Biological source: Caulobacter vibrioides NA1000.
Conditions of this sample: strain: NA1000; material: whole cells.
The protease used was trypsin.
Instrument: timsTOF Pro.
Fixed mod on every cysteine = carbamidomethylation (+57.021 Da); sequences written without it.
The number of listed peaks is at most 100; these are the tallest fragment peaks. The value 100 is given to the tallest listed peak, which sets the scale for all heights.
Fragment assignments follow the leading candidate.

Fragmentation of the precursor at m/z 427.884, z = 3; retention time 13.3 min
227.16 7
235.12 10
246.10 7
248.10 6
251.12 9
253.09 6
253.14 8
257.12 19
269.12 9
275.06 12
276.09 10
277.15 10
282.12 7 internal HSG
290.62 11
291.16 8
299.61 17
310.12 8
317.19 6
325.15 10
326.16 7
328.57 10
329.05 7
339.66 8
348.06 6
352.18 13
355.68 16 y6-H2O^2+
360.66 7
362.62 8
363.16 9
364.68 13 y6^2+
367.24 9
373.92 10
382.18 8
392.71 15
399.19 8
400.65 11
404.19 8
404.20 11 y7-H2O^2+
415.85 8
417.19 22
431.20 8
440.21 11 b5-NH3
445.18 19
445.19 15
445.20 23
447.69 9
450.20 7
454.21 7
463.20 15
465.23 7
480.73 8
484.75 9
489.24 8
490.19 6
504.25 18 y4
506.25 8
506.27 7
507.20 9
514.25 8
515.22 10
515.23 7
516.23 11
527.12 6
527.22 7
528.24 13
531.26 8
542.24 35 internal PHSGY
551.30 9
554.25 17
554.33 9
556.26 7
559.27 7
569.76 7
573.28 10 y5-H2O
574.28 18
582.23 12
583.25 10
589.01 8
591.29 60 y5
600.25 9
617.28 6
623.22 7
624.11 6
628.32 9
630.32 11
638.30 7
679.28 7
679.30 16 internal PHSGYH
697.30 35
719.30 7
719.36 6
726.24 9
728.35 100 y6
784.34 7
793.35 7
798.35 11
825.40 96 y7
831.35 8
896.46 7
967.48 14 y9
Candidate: SLNAAPHSGYHK [90%]
Intensity explained: 32%
Backbone bonds with an ion: 5 of 11
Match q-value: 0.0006
Species: Caulobacter vibrioides
Measured neutral mass: 1280.630 Da